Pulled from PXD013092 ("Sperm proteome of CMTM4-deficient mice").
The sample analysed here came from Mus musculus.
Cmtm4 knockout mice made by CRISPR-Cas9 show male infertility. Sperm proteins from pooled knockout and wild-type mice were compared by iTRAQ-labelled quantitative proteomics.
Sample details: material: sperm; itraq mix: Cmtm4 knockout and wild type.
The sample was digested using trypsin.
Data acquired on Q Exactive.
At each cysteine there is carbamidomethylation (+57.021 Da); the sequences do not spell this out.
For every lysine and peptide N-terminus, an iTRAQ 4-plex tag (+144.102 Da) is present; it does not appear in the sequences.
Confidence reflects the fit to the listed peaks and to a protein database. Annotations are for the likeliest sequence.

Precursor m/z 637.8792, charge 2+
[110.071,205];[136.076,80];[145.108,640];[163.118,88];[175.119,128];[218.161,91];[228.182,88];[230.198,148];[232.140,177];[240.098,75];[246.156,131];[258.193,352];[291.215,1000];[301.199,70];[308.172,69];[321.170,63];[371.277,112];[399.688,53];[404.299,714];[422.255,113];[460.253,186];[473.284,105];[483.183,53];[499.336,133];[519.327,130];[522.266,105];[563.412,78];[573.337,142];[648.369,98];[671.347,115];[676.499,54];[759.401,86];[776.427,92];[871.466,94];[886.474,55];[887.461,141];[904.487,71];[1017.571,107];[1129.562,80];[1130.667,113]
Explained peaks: {"y1 +K": 291.215, "y2 +I": 404.299, "y3 +D": 519.327, "y4 +E": 648.369, "y5 +Q": 776.427, "y6 +Q": 904.487, "y7 +I": 1017.571, "b1 +L": 258.193, "b2 +I": 371.277, "b3 +Q": 499.336, "b6 +QED": 871.466, "y5-NH3": 759.401, "y6-H2O": 886.474, "y6-NH3": 887.461, "a1": 230.198, "whole tag": 145.108}
Best hit: LIQQEDIK [secure, 99%]
Protein match: L-2-hydroxyglutarate dehydrogenase, mitochondrial (L2hgdh, Q91YP0); Taxon: Mus musculus; Neutral mass: 1273.744 Da; Order not shown by the fragments: none